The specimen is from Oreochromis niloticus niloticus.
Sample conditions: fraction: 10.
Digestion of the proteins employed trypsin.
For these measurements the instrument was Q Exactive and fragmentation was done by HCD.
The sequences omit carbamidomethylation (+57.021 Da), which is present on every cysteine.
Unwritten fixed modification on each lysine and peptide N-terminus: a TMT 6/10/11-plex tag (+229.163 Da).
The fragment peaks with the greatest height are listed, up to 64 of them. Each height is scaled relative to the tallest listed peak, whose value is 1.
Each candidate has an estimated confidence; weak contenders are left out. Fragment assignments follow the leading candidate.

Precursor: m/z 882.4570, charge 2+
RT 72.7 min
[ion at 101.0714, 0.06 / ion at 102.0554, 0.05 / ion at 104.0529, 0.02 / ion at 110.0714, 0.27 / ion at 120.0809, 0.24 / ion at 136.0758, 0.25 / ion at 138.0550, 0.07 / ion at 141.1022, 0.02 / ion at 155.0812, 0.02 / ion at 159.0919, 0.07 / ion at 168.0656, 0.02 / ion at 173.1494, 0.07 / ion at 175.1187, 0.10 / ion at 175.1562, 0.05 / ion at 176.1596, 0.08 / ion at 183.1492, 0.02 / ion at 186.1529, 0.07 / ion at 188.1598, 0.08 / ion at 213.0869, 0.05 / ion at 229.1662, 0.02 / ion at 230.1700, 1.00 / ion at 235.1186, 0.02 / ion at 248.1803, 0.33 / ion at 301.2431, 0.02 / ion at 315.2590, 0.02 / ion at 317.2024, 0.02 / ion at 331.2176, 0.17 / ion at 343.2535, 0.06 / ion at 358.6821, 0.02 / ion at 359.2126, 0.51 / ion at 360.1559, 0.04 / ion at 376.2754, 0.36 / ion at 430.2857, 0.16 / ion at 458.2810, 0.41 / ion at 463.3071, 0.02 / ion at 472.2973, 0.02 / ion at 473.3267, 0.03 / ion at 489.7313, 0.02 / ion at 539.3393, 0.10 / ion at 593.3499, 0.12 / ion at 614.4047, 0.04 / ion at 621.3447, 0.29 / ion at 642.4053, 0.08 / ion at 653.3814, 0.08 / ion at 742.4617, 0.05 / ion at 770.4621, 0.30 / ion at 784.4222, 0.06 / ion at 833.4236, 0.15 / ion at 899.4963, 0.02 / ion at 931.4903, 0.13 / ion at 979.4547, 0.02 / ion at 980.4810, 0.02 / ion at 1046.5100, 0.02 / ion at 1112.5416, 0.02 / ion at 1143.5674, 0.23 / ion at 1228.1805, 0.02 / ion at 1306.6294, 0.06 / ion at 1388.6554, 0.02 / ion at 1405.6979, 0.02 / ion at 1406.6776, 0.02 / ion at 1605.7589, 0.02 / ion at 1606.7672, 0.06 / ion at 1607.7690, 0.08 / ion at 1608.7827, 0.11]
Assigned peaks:
102.06	Imm-E
104.05	Imm-M
120.08	Imm-F
136.08	Imm-Y
213.09	int(PD)
230.17	intact tag
331.22	a1
359.21	b1
360.16	int(PDF)
376.28	y1
430.29	a2
458.28	b2
539.34	y2
593.35	a3
621.34	b3
653.38	y3
784.42	y4
833.42	b5
931.49	y5
1046.51	y6
1143.57	y7
1306.63	y8
1405.70	y9
Match: EVYPDFMNYK (99%)
Modified residues: only the fixed ones
Calculated monoisotopic mass: 1762.9006 Da
Explained intensity: 65%
Bond coverage: 9 of 9
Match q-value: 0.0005
Organism: Oreochromis niloticus
Precursor neutral mass: 1762.899 Da
Order not shown by the fragments: none